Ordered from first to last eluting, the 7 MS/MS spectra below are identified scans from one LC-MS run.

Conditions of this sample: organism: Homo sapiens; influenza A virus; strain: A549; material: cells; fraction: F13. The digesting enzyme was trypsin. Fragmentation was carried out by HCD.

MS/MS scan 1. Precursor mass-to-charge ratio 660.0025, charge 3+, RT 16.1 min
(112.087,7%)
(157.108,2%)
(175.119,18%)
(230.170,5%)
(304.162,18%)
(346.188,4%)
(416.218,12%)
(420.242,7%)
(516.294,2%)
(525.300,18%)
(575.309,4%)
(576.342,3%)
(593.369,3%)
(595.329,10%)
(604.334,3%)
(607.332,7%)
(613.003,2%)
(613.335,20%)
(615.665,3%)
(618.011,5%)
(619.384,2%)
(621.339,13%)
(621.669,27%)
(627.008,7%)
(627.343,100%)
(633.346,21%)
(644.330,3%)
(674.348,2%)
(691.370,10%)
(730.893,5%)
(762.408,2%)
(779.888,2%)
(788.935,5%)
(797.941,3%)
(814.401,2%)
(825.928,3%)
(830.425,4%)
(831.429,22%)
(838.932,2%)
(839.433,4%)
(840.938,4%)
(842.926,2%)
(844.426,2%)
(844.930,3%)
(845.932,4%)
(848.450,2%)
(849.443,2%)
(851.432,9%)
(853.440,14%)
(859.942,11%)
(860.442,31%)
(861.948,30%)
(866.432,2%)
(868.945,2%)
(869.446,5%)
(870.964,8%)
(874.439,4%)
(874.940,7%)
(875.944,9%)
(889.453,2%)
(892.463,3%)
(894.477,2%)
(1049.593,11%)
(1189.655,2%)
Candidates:
  (tmtpro)-DRDAS(ph)PSK(tmtpro)EER, probability 0.99
Monoisotopic mass: 1976.9814 Da | Intensity explained: 47% | Backbone bonds with an ion: 7 of 10 | Protein match: Probable ATP-dependent RNA helicase DDX23 (DDX23, Q9BUQ8) | Order taken from the database: P6-E9
Fragment annotation: 175.119 is y1, 304.162 is y2, 1049.593 is y6, 525.300 is y6²⁺, 779.888 is y10²⁺, 420.242 is b1, 576.342 is b2, 691.370 is b3, 346.188 is b3²⁺, 762.408 is b4, 157.108 is y1-H2O, 516.294 is y6-H2O²⁺, 1189.655 is y8-H3PO4, 595.329 is y8-H3PO4²⁺, 730.893 is y10-H3PO4²⁺, 674.348 is b3-NH3, 831.429 is b5-H3PO4, 416.218 is b5-H3PO4²⁺, 788.935 is b9-H3PO4²⁺, 627.343 is precursor-H3PO4³⁺, 112.087 is immonium R-NH3

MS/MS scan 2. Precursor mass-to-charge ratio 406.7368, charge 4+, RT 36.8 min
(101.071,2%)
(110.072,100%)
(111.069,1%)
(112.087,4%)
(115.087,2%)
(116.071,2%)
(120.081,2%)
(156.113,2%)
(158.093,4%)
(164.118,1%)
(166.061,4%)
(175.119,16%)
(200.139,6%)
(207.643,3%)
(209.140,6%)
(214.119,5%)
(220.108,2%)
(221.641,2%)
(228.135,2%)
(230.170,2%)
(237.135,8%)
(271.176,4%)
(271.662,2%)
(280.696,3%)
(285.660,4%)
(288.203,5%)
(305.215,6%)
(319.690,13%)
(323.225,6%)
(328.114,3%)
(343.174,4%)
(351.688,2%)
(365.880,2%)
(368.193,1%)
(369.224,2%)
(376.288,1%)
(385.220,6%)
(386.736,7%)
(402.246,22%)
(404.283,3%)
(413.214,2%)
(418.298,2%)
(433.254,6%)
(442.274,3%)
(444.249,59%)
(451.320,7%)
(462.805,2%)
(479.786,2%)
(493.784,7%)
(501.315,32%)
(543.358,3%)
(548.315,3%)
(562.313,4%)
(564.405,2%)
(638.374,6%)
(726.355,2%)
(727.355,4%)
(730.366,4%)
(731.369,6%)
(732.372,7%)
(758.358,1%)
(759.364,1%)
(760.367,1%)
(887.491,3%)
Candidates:
  (tmtpro)-VRPDDVHVNIR, probability 0.99
Monoisotopic mass: 1622.9177 Da | Intensity explained: 77% | Backbone bonds with an ion: 9 of 10 | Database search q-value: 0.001 | Order taken from the database: P3-D4
Fragment annotation: 175.119 is y1, 288.203 is y2, 402.246 is y3, 501.315 is y4, 638.374 is y5, 319.690 is y5²⁺, 369.224 is y6²⁺, 404.283 is b1, 280.696 is b2²⁺, 386.736 is b4²⁺, 887.491 is b5, 444.249 is b5²⁺, 493.784 is b6²⁺, 562.313 is b7²⁺, 158.093 is y1-NH3, 271.176 is y2-NH3, 385.220 is y3-NH3, 543.358 is b2-NH3, 376.288 is a1, 200.139 is internal NI-CO, 209.140 is internal VH-CO, 214.119 is internal VN, 228.135 is internal NI, 237.135 is internal VH, 328.114 is internal PDD, 110.072 is immonium H, 112.087 is immonium R-NH3, 305.215 is tag ion

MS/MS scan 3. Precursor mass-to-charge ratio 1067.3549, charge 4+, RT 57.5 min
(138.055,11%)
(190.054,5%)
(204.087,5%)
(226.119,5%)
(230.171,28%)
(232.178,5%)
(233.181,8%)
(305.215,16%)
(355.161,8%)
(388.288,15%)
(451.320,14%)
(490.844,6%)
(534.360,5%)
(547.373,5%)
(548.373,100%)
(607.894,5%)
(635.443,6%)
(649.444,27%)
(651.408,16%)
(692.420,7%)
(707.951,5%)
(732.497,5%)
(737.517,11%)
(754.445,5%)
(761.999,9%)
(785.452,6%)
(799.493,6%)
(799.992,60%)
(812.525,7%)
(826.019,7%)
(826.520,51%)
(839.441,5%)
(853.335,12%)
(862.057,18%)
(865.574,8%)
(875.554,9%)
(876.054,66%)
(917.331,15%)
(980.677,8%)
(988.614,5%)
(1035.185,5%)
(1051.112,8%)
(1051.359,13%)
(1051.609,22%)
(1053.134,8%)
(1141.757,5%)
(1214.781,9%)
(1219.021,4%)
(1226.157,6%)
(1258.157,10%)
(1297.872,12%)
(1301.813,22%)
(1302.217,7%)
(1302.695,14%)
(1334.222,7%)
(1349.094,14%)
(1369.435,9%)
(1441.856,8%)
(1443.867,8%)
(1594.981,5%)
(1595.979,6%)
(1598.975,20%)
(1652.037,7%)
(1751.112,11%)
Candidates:
  (tmtpro)-K(tmtpro)QK(tmtpro)PQEVPQENGM(ox)EDPSISFSK(tmtpro)PK(tmtpro) via the M+1 peak, probability 0.98
Monoisotopic mass: 4264.3844 Da | Intensity explained: 68% | Backbone bonds with an ion: 16 of 23 | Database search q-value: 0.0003 | Protein match: Nucleolar protein 56 (NOP56, O00567) | Order taken from the database: P4-Q5, P8-Q9, N11-D15, P16-S17
Fragment annotation: 451.320 is y1, 548.373 is y2, 980.677 is y3, 490.844 is y3²⁺, 534.360 is y4²⁺, 1214.781 is y5, 607.894 is y5²⁺, 1301.813 is y6, 651.408 is y6²⁺, 707.951 is y7²⁺, 1598.975 is y9, 799.992 is y9²⁺, 1258.157 is y17²⁺, 737.517 is b1, 865.574 is b2, 1297.872 is b3, 649.444 is b3²⁺, 761.999 is b5²⁺, 1652.037 is b6, 826.520 is b6²⁺, 1751.112 is b7, 876.054 is b7²⁺, 988.614 is b9²⁺, 1053.134 is b10²⁺, 1334.222 is b15²⁺, 1226.157 is y17-CH4SO²⁺, 1051.112 is precursor-CH4SO⁴⁺, 226.119 is internal PQ, 355.161 is internal PQE, 754.445 is internal SFSK(tmtpro), 305.215 is tag ion, 1051.359 is precursor-CH4SO⁴⁺ 13C, 1051.609 is precursor-CH4SO⁴⁺ 13C2

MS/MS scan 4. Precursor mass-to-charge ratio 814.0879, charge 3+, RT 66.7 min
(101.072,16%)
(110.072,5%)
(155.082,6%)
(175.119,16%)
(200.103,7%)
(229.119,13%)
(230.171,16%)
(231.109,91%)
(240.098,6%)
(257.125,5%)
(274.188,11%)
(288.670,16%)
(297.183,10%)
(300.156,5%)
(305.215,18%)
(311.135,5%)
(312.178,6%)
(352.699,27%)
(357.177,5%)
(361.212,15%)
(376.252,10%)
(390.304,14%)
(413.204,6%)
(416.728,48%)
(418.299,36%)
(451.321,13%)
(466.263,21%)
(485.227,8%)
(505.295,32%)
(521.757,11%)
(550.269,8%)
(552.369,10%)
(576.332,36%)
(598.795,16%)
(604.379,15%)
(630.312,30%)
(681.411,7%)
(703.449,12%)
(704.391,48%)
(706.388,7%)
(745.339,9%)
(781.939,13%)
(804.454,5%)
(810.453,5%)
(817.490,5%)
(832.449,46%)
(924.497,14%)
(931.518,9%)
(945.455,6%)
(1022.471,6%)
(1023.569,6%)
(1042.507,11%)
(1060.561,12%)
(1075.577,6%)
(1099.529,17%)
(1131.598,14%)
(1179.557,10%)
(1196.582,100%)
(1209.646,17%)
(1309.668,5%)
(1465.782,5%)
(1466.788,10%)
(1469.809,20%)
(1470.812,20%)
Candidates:
  (tmtpro)-AEAQQVEALPGPSLDQW(kyn)HR, probability 0.90
Monoisotopic mass: 2439.2467 Da | Intensity explained: 52% | Backbone bonds with an ion: 16 of 18 | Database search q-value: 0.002 | Protein match: ADP-ribosylation factor-like protein 6-interacting protein 4 (ARL6IP4, Q66PJ3) | Order taken from the database: S13-L14, Q16-W17
Fragment annotation: 175.119 is y1, 312.178 is y2, 630.312 is y4, 745.339 is y5, 945.455 is y7, 1042.507 is y8, 521.757 is y8²⁺, 1099.529 is y9, 550.269 is y9²⁺, 1196.582 is y10, 598.795 is y10²⁺, 1309.668 is y11, 376.252 is b1, 505.295 is b2, 576.332 is b3, 704.391 is b4, 832.449 is b5, 931.518 is b6, 1060.561 is b7, 1131.598 is b8, 485.227 is y3-NH3, 1179.557 is y10-NH3, 804.454 is a5, 155.082 is internal PG, 200.103 is internal AQ, 229.119 is internal VE, 257.125 is internal QQ, 300.156 is internal VEA, 357.177 is internal QVE, 413.204 is internal PSLD, 101.072 is immonium Q, 110.072 is immonium H, 305.215 is tag ion

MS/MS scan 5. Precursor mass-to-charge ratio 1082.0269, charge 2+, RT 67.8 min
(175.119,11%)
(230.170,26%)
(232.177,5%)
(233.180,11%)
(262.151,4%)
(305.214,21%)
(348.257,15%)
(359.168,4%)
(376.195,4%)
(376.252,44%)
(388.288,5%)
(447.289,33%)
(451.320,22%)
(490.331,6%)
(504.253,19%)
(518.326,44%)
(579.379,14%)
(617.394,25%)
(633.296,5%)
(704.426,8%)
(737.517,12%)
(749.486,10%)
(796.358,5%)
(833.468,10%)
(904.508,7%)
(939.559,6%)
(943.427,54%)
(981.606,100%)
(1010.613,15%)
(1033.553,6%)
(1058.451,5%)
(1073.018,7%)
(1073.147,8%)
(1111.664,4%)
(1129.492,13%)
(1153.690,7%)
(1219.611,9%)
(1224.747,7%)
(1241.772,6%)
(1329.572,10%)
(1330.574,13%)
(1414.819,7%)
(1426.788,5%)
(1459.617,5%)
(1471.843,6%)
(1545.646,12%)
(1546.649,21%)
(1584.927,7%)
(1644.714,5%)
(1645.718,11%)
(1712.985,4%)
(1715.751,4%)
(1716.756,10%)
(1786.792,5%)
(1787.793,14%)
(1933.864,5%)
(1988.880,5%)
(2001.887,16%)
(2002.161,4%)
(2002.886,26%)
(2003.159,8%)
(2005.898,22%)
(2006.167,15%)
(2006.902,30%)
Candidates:
  (tmtpro)-AAAVSEAEADFYEQNSR via the M+1 peak, probability 0.99
Monoisotopic mass: 2161.0248 Da | Intensity explained: 52% | Backbone bonds with an ion: 16 of 16 | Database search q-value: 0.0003 | Protein match: Alpha-N-acetylglucosaminidase (NAGLU, P54802) | Order taken from the database: none
Fragment annotation: 175.119 is y1, 262.151 is y2, 376.195 is y3, 504.253 is y4, 633.296 is y5, 796.358 is y6, 943.427 is y7, 1058.451 is y8, 1129.492 is y9, 1329.572 is y11, 1545.646 is y13, 1644.714 is y14, 1715.751 is y15, 1786.792 is y16, 376.252 is b1, 447.289 is b2, 518.326 is b3, 617.394 is b4, 704.426 is b5, 833.468 is b6, 904.508 is b7, 1033.553 is b8, 1219.611 is b10, 359.168 is y3-NH3, 348.257 is a1, 490.331 is a3, 305.214 is tag ion, 1330.574 is y11 13C, 1546.649 is y13 13C, 1645.718 is y14 13C, 1716.756 is y15 13C, 1787.793 is y16 13C

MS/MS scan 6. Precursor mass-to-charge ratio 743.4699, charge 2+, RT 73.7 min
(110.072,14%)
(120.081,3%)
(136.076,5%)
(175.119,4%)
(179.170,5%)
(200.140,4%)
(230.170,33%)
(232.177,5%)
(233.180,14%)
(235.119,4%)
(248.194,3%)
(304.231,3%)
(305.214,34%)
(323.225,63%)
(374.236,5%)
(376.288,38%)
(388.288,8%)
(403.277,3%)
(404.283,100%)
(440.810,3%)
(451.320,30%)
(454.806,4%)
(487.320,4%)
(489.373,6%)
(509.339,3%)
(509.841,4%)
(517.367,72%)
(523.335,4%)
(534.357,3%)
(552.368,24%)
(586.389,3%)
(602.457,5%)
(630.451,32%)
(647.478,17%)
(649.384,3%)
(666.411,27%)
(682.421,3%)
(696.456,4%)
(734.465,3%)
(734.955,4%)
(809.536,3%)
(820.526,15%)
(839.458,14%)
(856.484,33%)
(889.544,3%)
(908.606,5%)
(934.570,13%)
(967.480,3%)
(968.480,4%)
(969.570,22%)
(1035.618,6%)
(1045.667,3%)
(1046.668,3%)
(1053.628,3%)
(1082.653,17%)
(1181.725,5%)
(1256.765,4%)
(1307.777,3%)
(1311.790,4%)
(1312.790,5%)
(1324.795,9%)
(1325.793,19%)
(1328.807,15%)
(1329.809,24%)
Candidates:
  (tmtpro)-VIIW(kyn)NTK(tmtpro), probability 0.90
Monoisotopic mass: 1484.9212 Da | Intensity explained: 60% | Backbone bonds with an ion: 6 of 6 | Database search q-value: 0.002 | Protein match: Myoferlin (MYOF, Q9NZM1) | Order taken from the database: none
Fragment annotation: 451.320 is y1, 552.368 is y2, 666.411 is y3, 856.484 is y4, 969.570 is y5, 1082.653 is y6, 404.283 is b1, 517.367 is b2, 630.451 is b3, 820.526 is b4, 934.570 is b5, 1035.618 is b6, 534.357 is y2-H2O, 649.384 is y3-NH3, 839.458 is y4-NH3, 376.288 is a1, 489.373 is a2, 602.457 is a3, 734.465 is precursor-H2O²⁺, 734.955 is precursor-NH3²⁺, 305.214 is tag ion

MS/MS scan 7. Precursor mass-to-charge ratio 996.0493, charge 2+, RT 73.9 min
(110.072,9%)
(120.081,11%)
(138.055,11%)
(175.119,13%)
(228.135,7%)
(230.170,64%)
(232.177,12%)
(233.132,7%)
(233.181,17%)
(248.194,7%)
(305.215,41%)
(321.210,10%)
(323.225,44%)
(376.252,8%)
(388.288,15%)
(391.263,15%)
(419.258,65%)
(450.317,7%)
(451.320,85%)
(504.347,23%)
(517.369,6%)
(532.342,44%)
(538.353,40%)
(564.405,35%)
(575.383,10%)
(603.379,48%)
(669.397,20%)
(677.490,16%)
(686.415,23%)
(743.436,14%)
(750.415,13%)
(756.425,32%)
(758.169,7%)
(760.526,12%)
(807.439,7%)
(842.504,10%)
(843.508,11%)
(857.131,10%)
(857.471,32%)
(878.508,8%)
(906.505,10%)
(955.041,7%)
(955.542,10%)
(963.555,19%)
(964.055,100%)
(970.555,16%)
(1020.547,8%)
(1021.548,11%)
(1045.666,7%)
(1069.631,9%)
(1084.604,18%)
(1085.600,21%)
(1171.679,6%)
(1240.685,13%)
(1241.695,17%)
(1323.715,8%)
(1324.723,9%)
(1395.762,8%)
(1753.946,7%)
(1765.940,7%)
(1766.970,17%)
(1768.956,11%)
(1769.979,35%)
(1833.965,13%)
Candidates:
  (tmtpro)-NLAM(ox)GVNLTSMSK(tmtpro) via the M+1 peak, probability 0.85
Monoisotopic mass: 1989.0884 Da | Intensity explained: 62% | Backbone bonds with an ion: 12 of 12 | Protein match: Proliferating cell nuclear antigen (PCNA, P12004) | Order taken from the database: none
Fragment annotation: 451.320 is y1, 538.353 is y2, 669.397 is y3, 756.425 is y4, 857.471 is y5, 970.555 is y6, 1084.604 is y7, 1240.685 is y9, 419.258 is b1, 532.342 is b2, 603.379 is b3, 750.415 is b4, 807.439 is b5, 906.505 is b6, 1020.547 is b7, 686.415 is b4-CH4SO, 743.436 is b5-CH4SO, 842.504 is b6-CH4SO, 1069.631 is b8-CH4SO, 391.263 is a1, 504.347 is a2, 575.383 is a3, 878.508 is a6, 963.555 is precursor-CH4SO²⁺, 305.215 is tag ion, 843.508 is b6-CH4SO 13C, 964.055 is precursor-CH4SO²⁺ 13C, 1021.548 is b7 13C, 1085.600 is y7 13C, 1241.695 is y9 13C